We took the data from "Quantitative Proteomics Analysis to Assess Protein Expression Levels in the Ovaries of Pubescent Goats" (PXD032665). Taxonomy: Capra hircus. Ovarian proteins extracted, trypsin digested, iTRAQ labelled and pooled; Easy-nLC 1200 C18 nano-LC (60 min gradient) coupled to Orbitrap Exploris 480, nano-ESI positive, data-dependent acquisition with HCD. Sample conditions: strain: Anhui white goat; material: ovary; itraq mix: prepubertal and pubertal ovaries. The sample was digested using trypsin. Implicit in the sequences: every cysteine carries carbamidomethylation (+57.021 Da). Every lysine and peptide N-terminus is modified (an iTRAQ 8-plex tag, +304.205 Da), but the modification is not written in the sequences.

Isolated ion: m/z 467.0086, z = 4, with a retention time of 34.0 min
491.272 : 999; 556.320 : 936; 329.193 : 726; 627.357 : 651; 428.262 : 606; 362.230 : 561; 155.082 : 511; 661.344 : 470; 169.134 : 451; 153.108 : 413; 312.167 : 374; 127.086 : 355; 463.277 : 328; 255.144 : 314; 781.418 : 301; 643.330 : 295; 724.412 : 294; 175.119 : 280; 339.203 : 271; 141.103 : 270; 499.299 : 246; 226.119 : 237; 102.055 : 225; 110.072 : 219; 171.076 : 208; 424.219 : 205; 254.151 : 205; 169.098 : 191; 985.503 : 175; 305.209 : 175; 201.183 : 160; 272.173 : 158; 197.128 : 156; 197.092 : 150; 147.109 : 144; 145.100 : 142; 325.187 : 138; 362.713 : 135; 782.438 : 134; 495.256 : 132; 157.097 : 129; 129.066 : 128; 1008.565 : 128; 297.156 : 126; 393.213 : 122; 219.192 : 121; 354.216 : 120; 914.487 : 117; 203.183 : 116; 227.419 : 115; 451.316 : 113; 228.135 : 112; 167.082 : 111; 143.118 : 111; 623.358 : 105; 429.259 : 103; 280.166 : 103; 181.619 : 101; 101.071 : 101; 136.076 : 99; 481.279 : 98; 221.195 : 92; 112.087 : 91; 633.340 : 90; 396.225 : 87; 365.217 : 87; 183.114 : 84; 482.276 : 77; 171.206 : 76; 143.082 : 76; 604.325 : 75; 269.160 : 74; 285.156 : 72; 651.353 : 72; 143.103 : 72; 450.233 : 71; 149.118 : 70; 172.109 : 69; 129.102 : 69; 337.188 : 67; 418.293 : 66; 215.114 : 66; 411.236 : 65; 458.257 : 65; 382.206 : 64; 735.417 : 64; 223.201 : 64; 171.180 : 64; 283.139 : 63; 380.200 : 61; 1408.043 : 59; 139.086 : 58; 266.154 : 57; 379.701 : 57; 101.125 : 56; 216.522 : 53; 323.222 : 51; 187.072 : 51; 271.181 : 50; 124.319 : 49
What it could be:
1) GEP[Oxidation]GPVGAVGPAGAVGPR, probability 0.90
Formula: C74[13C]7H133N24[15N]O25 | Calculated monoisotopic mass: 1864.0110 Da | Error: -3.0 ppm | Intensity explained: 68% | Cleavages seen: 14 of 17 | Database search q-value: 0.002 | Neutral mass: 1864.005 Da | Order not shown by the fragments: P5-V6, A8-G10
Annotated peaks: 491.27 (b2), 556.32 (y6), 329.19 (y3), 627.36 (y7), 428.26 (y4), 362.23 (b1), 155.08 (GP internal), 661.34 (b4), 169.13 (PV-CO internal), 312.17 (y3-NH3), 127.09 (GP-CO internal), 463.28 (a2), 255.14 (y2-NH3), 643.33 (b4-H2O), 724.41 (y8), 175.12 (y1), 141.10 (PA-CO internal), 499.30 (y5), 226.12 (GPA internal), 102.06 (immonium E), 171.08 (P[Oxidation]G internal), 424.22 (P[Oxidation]GPVG internal), 254.15 (GPV internal), 169.10 (PA internal), 272.17 (y2), 197.13 (PV internal), 325.19 (PVGA internal), 362.71 (y8²⁺), 495.26 (P[Oxidation]GPVGA internal), 157.10 (VG internal), 129.07 (GA internal), 1008.57 (y12), 297.16 (PAGA internal), 914.49 (b7), 228.14 (VGA internal), 101.07 (GA-CO internal), 481.28 (PVGAVG internal), 112.09 (immonium R-NH3), 396.23 (PAGAV internal), 482.28 (y5-NH3), 143.08 (P[Oxidation]G-CO internal), 604.33 (b3), 285.16 (GAVG internal), 129.10 (VG-CO internal), 411.24 (y4-NH3), 283.14 (GPAG internal)